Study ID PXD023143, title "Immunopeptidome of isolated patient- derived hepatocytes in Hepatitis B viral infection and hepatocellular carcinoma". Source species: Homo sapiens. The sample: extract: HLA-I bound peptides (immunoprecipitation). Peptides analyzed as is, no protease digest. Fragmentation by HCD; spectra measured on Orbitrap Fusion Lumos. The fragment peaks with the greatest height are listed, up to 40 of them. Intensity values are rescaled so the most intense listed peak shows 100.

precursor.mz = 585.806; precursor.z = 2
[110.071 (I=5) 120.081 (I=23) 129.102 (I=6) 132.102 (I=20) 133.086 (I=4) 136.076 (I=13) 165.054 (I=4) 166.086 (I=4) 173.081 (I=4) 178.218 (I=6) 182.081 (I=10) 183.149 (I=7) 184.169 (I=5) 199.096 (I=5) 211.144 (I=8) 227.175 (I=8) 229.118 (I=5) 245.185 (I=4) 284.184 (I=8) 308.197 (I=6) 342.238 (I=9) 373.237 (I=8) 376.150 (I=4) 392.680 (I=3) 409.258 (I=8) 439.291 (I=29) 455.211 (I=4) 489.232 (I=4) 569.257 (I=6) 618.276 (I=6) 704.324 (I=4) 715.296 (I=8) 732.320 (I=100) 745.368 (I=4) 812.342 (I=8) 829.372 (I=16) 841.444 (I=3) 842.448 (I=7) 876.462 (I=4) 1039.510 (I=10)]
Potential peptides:
  YPDLENPPLL - confident
PTMs: none
Monoisotopic mass: 1169.5968 Da
Share of listed intensity explained: 70%
Bond coverage: 7 of 9
From protein: Arginine--tRNA ligase, cytoplasmic (RARS1, P54136)
Position in protein: 92-101
Species: Homo sapiens
Neutral mass: 1169.597 Da
Residues whose order the peaks leave open: Y1-D3
Labelled peaks: y1 +L at 132.102; y2 +L at 245.185; y3 +P at 342.238; y4 +P at 439.291; b3 +YPD at 376.150; b4 +L at 489.232; b5 +E at 618.276; b6 +N at 732.320; b7 +P at 829.372; b9 +PL at 1039.510; y2-18 at 227.175; b6-17 at 715.296; b7-17 at 812.342; a6 at 704.324; internal PL-28 at 183.149; internal PL at 211.144; internal DL at 229.118; internal PPL at 308.197; internal PDLE at 455.211; internal PDLEN at 569.257; imm Y at 136.076